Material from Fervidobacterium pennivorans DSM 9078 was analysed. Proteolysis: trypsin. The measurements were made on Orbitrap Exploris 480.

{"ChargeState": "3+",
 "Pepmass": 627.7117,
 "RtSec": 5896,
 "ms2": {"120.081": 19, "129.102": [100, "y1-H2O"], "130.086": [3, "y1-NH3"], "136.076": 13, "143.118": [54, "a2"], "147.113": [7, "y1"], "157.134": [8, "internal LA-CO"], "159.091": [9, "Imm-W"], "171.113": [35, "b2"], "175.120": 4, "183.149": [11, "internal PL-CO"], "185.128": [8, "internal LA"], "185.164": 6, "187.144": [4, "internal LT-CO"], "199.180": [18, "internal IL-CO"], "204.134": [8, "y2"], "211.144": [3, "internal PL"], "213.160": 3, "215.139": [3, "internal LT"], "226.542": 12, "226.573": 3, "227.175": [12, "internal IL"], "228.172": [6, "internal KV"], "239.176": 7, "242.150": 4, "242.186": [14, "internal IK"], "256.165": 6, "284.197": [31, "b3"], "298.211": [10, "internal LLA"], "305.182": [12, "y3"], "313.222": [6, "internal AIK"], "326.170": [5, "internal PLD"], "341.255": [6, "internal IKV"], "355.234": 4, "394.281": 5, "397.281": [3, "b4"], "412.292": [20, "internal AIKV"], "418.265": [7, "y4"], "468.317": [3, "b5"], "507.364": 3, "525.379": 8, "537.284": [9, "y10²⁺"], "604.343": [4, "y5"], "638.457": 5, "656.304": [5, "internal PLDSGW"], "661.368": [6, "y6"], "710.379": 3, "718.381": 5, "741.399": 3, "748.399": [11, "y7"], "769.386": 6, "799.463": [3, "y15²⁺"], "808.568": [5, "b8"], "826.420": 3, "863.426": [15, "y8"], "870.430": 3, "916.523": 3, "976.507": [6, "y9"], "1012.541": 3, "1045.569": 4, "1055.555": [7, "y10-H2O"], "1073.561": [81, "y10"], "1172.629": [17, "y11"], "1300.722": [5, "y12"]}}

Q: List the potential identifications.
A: GILLAIKVPLDSGWLTGK
Conf.: 99%
Lower-ranked matches: none found